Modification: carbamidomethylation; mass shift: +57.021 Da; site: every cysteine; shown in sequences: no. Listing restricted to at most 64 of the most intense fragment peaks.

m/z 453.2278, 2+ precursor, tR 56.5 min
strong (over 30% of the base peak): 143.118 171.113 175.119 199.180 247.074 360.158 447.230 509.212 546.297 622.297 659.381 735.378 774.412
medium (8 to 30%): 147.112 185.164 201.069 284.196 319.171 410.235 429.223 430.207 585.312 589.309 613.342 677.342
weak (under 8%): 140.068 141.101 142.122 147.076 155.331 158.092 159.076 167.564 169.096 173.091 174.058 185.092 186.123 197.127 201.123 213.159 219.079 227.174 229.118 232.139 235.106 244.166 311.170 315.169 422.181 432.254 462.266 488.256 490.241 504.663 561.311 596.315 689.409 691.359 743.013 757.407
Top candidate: MDLVQSGR
Confidence: 0.99
Lower-ranked matches: none
Mods: none | Elemental formula: C36H64N12O13S | Mass error: -2.9 ppm | Matched intensity: 45% | Bond coverage: 7 of 7 | From protein: Rhs family protein (B9G79_16685, A0A1Z3NCC8) | Protein's organism: Bdellovibrio bacteriovorus | Observed mass: 904.441 Da | Order taken from the database: none
Matched peaks: 158.092 (y1-NH3), 175.119 (y1), 185.164 (LV-CO internal), 201.123 (DL-CO internal), 213.159 (LV internal), 219.079 (a2), 229.118 (DL internal), 232.139 (y2), 247.074 (b2), 319.171 (y3), 360.158 (b3), 429.223 (y4-H2O), 430.207 (y4-NH3), 447.230 (y4), 546.297 (y5), 659.381 (y6), 774.412 (y7)

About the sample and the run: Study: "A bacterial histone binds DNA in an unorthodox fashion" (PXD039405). The study tests whether the histone-fold protein Bd0055 is an abundant chromatin component in the predatory bacterium Bdellovibrio bacteriovorus. Label-free proteomics was done on whole cell extracts of attack-phase cells and on sucrose-gradient fractions (soluble top fraction versus nucleoid fraction) to measure protein abundance and nucleoid enrichment. This deposit holds whole cell extract runs and top-fraction runs, each in duplicate. Digestion: trypsin. Fragmentation was carried out by HCD.